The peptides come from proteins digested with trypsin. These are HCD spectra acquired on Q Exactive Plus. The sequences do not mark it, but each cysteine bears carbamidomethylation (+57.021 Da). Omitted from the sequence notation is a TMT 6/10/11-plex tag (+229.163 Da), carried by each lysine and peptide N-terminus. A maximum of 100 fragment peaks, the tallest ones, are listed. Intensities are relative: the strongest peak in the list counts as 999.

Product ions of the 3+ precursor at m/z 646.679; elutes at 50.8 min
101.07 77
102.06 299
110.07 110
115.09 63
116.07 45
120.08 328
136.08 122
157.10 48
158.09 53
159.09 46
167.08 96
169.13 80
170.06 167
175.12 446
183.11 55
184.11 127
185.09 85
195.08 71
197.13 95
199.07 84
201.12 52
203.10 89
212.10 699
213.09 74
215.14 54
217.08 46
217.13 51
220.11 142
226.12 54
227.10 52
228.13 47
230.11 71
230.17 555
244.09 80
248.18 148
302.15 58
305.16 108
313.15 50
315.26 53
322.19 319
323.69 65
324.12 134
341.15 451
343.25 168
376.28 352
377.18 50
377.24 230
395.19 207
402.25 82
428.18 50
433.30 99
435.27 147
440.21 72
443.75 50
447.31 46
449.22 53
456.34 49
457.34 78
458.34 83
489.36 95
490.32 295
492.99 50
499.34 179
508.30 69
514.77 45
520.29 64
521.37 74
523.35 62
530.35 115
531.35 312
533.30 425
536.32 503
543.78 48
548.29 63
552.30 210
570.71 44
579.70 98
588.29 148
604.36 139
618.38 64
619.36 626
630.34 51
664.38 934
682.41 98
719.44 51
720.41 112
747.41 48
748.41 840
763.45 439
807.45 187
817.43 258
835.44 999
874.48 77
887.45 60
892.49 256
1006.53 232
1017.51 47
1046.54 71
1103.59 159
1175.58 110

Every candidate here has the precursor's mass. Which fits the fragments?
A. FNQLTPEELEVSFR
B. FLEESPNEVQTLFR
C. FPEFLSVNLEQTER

B, peptide FLEESPNEVQTLFR.

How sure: secure
Annotation:
101.07,immonium Q
102.06,immonium E
120.08,immonium F
157.10,int SP-CO
158.09,y1-NH3
167.08,int SP-H2O
175.12,y1
184.11,int PN-CO
185.09,int SP
197.13,int TL-H2O
199.07,int ES-H2O
212.10,int PN
215.14,int TL
217.08,int ES
228.13,int VQ
230.11,int QT
230.17,cleaved tag
244.09,int NE
305.16,y2-NH3
322.19,y2
323.69,y5-H2O++
341.15,int PNE
377.24,b1
428.18,int ESPN
435.27,y3
440.21,int PNEV
490.32,b2
536.32,y4
543.78,y9-NH3++
552.30,y9++
619.36,b3
664.38,y5
720.41,a4
748.41,b4
763.45,y6
807.45,a5
817.43,b5-H2O
835.44,b5
874.48,y7-H2O
892.49,y7
1006.53,y8
1046.54,b7
1103.59,y9
1175.58,b8